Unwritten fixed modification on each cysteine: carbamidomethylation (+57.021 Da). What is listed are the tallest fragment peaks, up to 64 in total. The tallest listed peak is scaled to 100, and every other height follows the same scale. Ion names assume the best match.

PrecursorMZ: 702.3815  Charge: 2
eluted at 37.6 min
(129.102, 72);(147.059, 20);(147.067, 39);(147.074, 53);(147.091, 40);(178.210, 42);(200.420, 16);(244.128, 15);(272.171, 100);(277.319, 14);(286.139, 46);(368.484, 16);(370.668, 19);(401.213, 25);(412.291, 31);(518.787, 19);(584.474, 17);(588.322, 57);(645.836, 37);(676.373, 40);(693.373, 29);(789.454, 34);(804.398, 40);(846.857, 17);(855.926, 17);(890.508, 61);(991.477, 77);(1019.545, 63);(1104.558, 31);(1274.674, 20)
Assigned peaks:
272.17 y2 +PR
401.21 y3 +E
676.37 y5 +FK
789.45 y6 +I
890.51 y7 +T
1019.55 y8 +E
588.32 y10(2+) +GV
645.84 y11(2+) +D
286.14 b3 +IDG
693.37 p-H2O(2+)
Leading candidate: IDGVETIFKEPR
Confidence: almost certain
PTMs: none
Chemical formula: C63H102N16O20
Calculated mass: 1402.7456 Da
Mass error: +2.0 ppm
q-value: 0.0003
Neutral mass: 1402.748 Da

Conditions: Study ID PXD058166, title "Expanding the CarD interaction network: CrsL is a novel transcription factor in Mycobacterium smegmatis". The biological source of the sample is Mycolicibacterium smegmatis. Recorded for this sample: material: cells; genotype: wild type (untagged); time: stationary phase (24 h); medium: Middlebrook 7H9 with 0.2% glycerol and 0.05% Tween 80; extract: anti-FLAG immunoprecipitation eluate. Enzyme: trypsin. Spectra from Orbitrap Fusion Lumos, fragmentation method HCD.